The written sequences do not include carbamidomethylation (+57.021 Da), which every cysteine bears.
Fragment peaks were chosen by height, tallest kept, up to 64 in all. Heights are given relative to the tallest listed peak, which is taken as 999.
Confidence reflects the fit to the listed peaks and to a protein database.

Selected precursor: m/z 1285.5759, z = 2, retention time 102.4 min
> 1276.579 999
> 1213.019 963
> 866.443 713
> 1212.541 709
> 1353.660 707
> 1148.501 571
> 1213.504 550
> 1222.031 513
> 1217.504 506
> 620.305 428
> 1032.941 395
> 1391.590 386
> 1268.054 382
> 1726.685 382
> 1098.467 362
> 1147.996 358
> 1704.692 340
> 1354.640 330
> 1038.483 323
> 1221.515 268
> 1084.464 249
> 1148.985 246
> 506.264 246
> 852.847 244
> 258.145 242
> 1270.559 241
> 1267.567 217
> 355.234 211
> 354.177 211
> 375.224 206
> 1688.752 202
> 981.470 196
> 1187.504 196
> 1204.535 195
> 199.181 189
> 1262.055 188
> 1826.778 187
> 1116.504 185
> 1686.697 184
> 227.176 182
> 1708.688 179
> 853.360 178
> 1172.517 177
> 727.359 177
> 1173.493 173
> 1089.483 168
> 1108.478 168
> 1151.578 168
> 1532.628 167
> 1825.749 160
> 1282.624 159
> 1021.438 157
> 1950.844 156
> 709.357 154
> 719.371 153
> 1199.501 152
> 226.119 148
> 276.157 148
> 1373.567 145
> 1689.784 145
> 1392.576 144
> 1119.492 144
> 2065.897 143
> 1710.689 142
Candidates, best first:
1. ILQSSSEVGYDAMLGDFVNMVEK with a calcium ion in place of two protons (+37.947 Da) (unlocalised), probability 90%
Protein: 60 kDa heat shock protein, mitochondrial (Hspd1, P63038)
Measured neutral mass: 2569.137 Da
Fragment ions:
a2	199.181
b2	227.176
y2-H2O	258.145
y2	276.157
b3	355.234
y3	375.224
y4	506.264
y5	620.305
y6	719.371
b7-H2O	727.359
y7	866.443
y8	981.470
y18²⁺	1021.438
y9	1038.483
y20²⁺	1108.478
y10	1151.578
b11-H2O	1199.501
b11	1217.504
precursor-H2O²⁺	1276.579
y11	1282.624
y12	1353.660
b16-H2O	1686.697
b16	1704.692
y15-H2O	1708.688
y15	1726.685
y16	1825.749
b18	1950.844

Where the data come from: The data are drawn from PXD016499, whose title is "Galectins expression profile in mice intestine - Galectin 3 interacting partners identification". Organism(s): Mus musculus. Experimental condition: strain: C57BL/6; material: jejunum enterocytes. Cleaved with trypsin. For these spectra the fragmentation method was HCD.